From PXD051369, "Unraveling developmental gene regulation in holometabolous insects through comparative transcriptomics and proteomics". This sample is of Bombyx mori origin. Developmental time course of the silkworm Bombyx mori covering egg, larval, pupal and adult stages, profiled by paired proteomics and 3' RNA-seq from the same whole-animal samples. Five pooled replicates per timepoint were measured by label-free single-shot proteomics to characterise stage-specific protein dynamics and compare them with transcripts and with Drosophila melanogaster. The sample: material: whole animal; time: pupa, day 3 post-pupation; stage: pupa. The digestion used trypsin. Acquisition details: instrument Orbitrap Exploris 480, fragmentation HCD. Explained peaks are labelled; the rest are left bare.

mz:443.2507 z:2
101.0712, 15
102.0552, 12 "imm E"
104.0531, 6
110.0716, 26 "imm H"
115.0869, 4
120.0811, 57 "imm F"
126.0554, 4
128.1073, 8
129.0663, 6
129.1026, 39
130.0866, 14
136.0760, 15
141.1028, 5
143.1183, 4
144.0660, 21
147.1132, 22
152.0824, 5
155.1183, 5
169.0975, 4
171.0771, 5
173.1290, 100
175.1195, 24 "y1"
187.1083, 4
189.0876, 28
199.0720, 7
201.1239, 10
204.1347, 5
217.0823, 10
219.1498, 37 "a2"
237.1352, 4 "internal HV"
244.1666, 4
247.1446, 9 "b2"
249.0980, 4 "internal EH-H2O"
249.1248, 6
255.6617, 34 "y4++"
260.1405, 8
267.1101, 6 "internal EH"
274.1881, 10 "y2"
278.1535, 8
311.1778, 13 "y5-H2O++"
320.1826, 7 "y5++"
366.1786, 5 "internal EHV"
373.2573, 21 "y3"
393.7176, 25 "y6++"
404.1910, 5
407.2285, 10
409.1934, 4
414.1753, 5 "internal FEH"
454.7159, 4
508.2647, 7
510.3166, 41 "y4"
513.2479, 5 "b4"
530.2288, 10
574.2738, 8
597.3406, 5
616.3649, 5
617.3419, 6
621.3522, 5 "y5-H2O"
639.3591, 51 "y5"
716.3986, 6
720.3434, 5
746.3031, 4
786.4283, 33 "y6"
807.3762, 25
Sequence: VFEHVVR
Probability: 99%
PTMs: none
Formula: C41H64N12O10
Error: +0.0 ppm
Intensity explained: 48%
Backbone bonds with an ion: 6 of 6
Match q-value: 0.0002